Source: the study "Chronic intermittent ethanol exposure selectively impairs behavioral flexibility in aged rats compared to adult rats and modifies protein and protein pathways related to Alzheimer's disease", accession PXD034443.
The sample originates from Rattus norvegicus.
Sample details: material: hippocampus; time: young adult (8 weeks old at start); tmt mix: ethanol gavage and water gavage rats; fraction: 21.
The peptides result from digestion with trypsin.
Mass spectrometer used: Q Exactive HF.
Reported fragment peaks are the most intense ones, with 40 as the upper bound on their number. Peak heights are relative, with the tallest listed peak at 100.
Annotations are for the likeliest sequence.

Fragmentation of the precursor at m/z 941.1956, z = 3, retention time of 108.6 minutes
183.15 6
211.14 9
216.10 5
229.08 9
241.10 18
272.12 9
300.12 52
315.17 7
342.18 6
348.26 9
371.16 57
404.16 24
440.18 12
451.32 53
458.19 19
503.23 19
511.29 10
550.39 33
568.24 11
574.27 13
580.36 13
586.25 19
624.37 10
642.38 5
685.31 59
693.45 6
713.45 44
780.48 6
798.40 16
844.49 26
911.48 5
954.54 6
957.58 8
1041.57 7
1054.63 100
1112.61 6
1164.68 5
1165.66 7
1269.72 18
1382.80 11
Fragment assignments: [(451.32, "y1 +K[TMTpro]"), (550.39, "y2 +V"), (713.45, "y3 +Y"), (844.49, "y4 +M"), (957.58, "y5 +L"), (1054.63, "y6 +P"), (1269.72, "y8 +SQ"), (1382.80, "y9 +L"), (229.08, "b2 +[Acetyl]-AD"), (300.12, "b3 +A"), (371.16, "b4 +A"), (458.19, "b5 +S"), (586.25, "b6 +Q"), (685.31, "b7 +V"), (798.40, "b8 +L"), (911.48, "b9 +L"), (1165.66, "y7-NH3"), (440.18, "b5-H2O"), (568.24, "b6-H2O"), (272.12, "a3"), (183.15, "int PL-CO"), (211.14, "int PL"), (216.10, "int SQ"), (315.17, "int SQV"), (342.18, "int PLM")]
Top hit: [Acetyl]-ADAASQVLLGSGLTILSQPLMYVK[TMTpro] - confident, 99%
Mods: acetylation on the N-terminus and a TMTpro tag on K24; Elemental formula: C121[13C]7H214N28[15N]2O38S; Mass error: +0.6 ppm; Matched intensity: 79%; Measured neutral mass: 2820.565 Da